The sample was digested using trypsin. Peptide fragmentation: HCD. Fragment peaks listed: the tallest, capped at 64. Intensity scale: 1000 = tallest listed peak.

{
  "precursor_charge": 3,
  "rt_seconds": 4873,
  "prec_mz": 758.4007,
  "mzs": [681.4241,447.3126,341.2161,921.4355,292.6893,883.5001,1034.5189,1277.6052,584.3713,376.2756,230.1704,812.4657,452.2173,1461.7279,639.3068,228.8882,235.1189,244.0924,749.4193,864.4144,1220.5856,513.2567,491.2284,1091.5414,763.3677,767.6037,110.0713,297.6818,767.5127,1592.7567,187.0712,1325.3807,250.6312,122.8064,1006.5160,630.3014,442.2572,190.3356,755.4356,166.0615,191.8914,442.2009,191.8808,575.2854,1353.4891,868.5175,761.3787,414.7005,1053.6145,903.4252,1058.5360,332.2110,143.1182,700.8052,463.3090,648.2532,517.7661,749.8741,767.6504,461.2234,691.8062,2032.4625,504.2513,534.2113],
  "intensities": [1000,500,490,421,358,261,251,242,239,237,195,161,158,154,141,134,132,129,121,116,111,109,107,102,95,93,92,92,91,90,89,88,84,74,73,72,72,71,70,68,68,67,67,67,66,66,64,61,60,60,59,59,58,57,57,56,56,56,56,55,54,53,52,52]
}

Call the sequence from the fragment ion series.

A precursor at m/z 758.4007 with charge 3+ means a neutral mass of 2272.180 Da.

y ladder (C-terminus first), start = water + proton (19.018):
y1 376.2756: +357.2578 = K(+229.16)
y2 447.3126: +71.0370 = A
y3 584.3713: +137.0587 = H
y4 681.4241: +97.0528 = P
y5 812.4657: +131.0416 = M
y6 883.5001: +71.0344 = A
y8 1053.6145: +170.1144 = a gap consistent with A + V, or G + L/I
From the end of the y ladder to the whole peptide (MH+): 1219.57 = an unassigned stretch

The b ladder begins at 1.007 (a proton) and is read from the N-terminus:
b? 575.2854: +574.2781 = an unassigned stretch
b? 763.3677: +188.0823 = a gap consistent with S + T
b? 864.4144: +101.0467 = T
b? 921.4355: +57.0211 = G
b? 1034.5189: +113.0834 = L/I
b? 1091.5414: +57.0225 = G
b? 1220.5856: +129.0442 = E
b? 1277.6052: +57.0196 = G
b? 1461.7279: +184.1227 = a gap consistent with A + L/I
b? 1592.7567: +131.0288 = M

Joining the ladders at b 1277.6052 and y 883.5001: 113.09 = L/I

So far the sequence reads [574.2781 Da][188.0823 Da]TGLGEGLAMPHAK[TMT6plex], with masses in place of the unread parts. L stands for leucine or isoleucine, which have the same mass.

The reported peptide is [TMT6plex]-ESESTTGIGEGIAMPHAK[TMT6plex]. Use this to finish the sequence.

574.2781 Da is [TMT6plex]-ESE, whose residues add up to 574.280.
188.0823 Da is ST, whose residues add up to 188.080.
Peptide mass: 2272.177 Da (calculated).

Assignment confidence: near certain
Peak annotations: 110.0713 (imm(H)) | 187.0712 (internal-GE) | 230.1704 (tag ion) | 235.1189 (internal-PH) | 244.0924 (internal-GEG) | 292.6893 (y3^2) | 341.2161 (y4^2) | 376.2756 (y1) | 442.2572 (y6^2) | 447.3126 (y2) | 575.2854 (b3) | 584.3713 (y3) | 681.4241 (y4) | 763.3677 (b5) | 812.4657 (y5) | 864.4144 (b6) | 883.5001 (y6) | 903.4252 (b7-18) | 921.4355 (b7) | 1034.5189 (b8) | 1053.6145 (y8) | 1091.5414 (b9) | 1220.5856 (b10) | 1277.6052 (b11) | 1461.7279 (b13) | 1592.7567 (b14)